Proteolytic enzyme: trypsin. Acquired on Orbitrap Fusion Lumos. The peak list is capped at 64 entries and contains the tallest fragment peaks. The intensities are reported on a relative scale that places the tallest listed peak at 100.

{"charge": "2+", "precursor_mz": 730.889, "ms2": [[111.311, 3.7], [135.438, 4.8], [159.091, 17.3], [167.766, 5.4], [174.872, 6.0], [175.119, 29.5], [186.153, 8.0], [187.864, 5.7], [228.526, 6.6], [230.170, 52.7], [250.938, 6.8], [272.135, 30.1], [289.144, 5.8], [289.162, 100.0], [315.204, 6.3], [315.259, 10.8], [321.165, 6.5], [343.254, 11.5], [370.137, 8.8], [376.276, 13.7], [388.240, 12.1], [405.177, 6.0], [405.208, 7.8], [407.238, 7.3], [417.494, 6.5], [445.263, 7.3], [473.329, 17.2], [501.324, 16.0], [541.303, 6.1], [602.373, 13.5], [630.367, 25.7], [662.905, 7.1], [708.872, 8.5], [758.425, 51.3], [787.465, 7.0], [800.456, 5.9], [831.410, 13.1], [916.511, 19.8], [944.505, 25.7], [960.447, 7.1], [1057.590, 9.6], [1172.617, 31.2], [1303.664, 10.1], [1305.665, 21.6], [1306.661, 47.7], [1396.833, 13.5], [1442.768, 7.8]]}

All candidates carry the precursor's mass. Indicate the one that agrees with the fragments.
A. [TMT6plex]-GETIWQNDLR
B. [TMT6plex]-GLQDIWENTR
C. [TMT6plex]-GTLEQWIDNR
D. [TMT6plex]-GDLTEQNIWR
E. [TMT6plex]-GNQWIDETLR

C
Totals of matched b and y ions: 4 for A, 1 for B, 11 for C, 1 for D and 1 for E.

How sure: 0.99
Explained peaks:
- 175.12: y1
- 289.16: y2
- 831.41: y6
- 960.45: y7
- 388.24: b2
- 501.32: b3
- 630.37: b4
- 758.43: b5
- 944.51: b6
- 1057.59: b7
- 1172.62: b8
- 272.14: y2-NH3
- 473.33: a3
- 602.37: a4
- 916.51: a6
- 159.09: imm W
- 230.17: tag ion